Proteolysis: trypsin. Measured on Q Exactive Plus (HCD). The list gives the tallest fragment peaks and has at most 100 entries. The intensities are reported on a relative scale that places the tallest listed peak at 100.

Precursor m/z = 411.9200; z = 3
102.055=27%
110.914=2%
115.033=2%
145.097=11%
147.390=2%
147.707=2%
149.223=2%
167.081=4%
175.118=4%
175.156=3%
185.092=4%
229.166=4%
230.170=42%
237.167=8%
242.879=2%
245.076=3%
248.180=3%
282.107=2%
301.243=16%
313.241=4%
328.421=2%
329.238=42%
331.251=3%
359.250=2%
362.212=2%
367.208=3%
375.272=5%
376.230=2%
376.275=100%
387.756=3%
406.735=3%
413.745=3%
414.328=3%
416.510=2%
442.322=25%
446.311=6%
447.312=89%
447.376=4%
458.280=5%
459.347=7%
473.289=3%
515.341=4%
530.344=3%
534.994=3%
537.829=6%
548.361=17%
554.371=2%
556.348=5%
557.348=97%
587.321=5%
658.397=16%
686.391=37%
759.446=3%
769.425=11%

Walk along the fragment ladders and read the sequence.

Since the precursor at m/z 411.9200 has charge 3+, its neutral mass is 1232.738 Da.

Reading from the C-terminal end, the y series starts at water plus a proton (19.018):
y1 376.275: +357.257 = K(+229.16)
y2 447.312: +71.037 = A
y3 548.361: +101.049 = T
From the last y ion up to MH+: 685.38 = an unassigned stretch

b series | from N-terminus | start H+ (1.007):
b1 329.238: +328.231 = V with the terminal +229.16
b2 442.322: +113.084 = L/I
b3 557.348: +115.026 = D
b4 686.391: +129.043 = E
Last b ion to whole peptide (MH+, less water): 529.34 = an unassigned stretch

The peptide in the match is [TMT6plex]-VLDETAK[TMT6plex], at 1232.738 Da by calculation. Telling L from I takes more than these masses.

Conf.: 98%
Peak assignments: 376.28 [y1], 557.35 [b3], 447.31 [y2], 329.24 [b1], 230.17 [tag ion], 686.39 [b4], 102.06 [immonium E], 442.32 [b2], 548.36 [y3], 301.24 [a1], 658.40 [a4], 769.43 [b5-H2O], 530.34 [y3-H2O], 414.33 [a2], 245.08 [internal-DE], 359.25 [y1-NH3]